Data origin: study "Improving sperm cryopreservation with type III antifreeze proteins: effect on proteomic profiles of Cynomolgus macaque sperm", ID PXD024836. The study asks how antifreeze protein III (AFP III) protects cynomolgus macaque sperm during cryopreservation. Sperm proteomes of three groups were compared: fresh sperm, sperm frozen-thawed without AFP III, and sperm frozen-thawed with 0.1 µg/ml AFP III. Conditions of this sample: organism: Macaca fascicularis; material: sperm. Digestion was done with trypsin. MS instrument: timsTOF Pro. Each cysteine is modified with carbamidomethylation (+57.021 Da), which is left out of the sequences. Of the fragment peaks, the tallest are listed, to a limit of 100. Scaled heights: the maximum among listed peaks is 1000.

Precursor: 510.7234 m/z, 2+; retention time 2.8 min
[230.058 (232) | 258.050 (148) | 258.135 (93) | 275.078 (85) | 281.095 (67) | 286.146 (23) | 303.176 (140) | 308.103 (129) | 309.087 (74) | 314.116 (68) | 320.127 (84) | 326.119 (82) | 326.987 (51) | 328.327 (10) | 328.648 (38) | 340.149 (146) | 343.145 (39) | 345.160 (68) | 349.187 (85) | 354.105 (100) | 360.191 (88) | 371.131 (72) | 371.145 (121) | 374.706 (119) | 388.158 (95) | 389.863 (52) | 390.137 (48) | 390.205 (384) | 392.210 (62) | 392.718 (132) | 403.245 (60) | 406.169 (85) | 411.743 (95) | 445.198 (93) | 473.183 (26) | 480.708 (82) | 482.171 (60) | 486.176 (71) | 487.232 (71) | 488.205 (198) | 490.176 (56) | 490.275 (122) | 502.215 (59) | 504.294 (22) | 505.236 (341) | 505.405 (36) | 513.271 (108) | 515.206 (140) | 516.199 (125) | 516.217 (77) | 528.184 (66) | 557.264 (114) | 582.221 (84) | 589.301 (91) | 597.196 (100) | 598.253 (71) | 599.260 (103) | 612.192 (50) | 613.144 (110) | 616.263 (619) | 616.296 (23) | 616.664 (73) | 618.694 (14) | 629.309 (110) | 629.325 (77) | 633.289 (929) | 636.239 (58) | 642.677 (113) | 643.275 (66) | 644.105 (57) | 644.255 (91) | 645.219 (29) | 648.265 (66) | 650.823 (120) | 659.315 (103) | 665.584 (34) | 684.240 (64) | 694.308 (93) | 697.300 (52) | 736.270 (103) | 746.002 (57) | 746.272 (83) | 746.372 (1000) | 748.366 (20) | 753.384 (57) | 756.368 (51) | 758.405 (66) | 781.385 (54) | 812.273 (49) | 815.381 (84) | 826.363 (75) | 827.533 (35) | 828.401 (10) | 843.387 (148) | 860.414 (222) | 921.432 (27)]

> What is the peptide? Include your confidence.
CNLQDSQR (very high)

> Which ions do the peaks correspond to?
[(258.050, "b(2)-17"), (275.078, "b(2)"), (286.146, "y(2)-17"), (303.176, "y(2)"), (371.131, "b(3)-17"), (388.158, "b(3)"), (390.205, "y(3)"), (488.205, "y(4)-17"), (502.215, "p-17(2+)"), (505.236, "y(4)"), (516.217, "b(4)"), (616.263, "y(5)-17"), (633.289, "y(5)"), (746.372, "y(6)"), (843.387, "y(7)-17"), (860.414, "y(7)")]